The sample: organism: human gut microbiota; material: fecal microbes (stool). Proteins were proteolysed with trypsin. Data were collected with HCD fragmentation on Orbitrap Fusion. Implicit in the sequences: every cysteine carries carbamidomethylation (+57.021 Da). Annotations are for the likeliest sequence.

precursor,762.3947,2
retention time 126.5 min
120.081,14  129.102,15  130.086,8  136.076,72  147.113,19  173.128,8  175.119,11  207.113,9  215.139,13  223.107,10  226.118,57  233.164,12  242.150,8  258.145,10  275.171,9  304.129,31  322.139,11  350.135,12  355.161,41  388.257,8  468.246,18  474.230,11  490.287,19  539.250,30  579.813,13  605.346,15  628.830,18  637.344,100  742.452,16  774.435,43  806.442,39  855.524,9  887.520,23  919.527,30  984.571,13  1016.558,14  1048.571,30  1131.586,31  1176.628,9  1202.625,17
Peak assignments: 147.113 y1, 275.171 y2, 388.257 y3, 806.442 y7, 919.527 y8, 1048.571 y9, 1176.628 y10, 637.344 y11++, 129.102 y1-H2O, 130.086 y1-NH3, 258.145 y2-NH3, 855.524 y8-CH4SO, 984.571 y9-CH4SO, 579.813 y10-H2O++, 605.346 y11-CH4SO++, 628.830 y11-NH3++, 223.107 a2, 226.118 internal PQ, 242.150 internal LQ, 355.161 internal PQE, 468.246 internal PQEI, 136.076 immonium Y
Candidates:
#1 YSPQEISAM[Oxidation]ILQK, probability 99%
Molecular formula: C67H110N16O22S | Bonds covered: 8 of 12 | Observed mass: 1522.775 Da | Cleavage: one end was not made by the enzyme | Stretches of unproven order: Y1-S2, S7-I10